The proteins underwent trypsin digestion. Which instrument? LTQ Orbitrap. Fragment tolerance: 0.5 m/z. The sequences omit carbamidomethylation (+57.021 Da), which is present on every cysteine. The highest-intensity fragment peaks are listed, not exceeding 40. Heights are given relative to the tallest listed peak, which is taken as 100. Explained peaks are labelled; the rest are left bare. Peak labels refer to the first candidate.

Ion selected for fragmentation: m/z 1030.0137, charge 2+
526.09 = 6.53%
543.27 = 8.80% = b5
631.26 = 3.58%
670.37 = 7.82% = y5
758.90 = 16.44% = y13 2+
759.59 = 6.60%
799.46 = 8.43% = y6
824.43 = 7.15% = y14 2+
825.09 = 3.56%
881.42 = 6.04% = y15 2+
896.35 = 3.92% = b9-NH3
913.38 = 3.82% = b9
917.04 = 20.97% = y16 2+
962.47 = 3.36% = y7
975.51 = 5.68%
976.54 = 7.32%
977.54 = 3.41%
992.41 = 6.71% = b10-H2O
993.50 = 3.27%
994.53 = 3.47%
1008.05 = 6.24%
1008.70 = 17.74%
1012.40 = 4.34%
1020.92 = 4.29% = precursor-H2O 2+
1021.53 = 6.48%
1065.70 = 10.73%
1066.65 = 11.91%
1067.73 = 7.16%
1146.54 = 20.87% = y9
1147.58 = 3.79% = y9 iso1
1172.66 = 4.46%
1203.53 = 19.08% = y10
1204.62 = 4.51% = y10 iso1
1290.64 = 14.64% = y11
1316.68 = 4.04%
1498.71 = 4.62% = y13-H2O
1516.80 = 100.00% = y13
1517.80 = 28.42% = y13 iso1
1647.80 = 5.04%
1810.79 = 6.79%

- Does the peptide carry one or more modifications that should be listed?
  The answer is yes: a heavy SILAC label on R18.

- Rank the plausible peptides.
  LIANMPESGPSYEFQLTR[+6.0201], probability 99%

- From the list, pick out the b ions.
  b5 and b9.

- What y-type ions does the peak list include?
  y5, y6, y7, y9, y10, y11, y13, y14, y15 and y16.